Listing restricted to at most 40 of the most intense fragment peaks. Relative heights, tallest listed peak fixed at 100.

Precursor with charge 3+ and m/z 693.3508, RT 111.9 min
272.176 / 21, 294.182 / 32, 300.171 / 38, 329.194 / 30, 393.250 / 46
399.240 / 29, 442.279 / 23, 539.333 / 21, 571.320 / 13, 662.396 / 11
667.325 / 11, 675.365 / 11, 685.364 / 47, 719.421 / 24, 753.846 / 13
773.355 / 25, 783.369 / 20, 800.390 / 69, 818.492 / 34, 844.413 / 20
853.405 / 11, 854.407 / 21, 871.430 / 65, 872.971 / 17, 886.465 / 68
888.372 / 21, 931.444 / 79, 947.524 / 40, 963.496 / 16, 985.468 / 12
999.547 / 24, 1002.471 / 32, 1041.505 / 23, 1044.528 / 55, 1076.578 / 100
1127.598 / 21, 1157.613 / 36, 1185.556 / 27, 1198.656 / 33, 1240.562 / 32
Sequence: ILQHGLGVEEMADNELPGR (0.99)
Mods: none; Elemental formula: C88H144N26O30S; Matched intensity: 42%; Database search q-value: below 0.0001; Taxon: Toxoplasma gondii; Residues whose order the peaks leave open: I1-L6, P17-R19
Identified fragments:
- 1076.58: b10
- 800.39: y7
- 871.43: y8
- 685.36: y6
- 947.52: b9
- 818.49: b8
- 1002.47: y9
- 329.19: y3
- 719.42: b7
- 442.28: y4
- 854.41: y8-17
- 783.37: y7-17
- 571.32: y5
- 662.40: b6

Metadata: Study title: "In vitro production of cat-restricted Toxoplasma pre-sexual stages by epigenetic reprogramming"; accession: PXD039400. Species in the dataset: Homo sapiens and Toxoplasma gondii RH. The sample: strain: RH AP2XII-1 mAID / AP2XI-2 mAID; material: infected human foreskin fibroblast cells; genotype: AP2XII-1 and AP2XI-2 conditional double knockdown (auxin-inducible degron); treatment: indole-3-acetic acid (AP2 depletion); time: 48 h; medium: DMEM with 10% fetal bovine serum. The enzyme used for digestion was trypsin. Spectrometer: Q Exactive HF.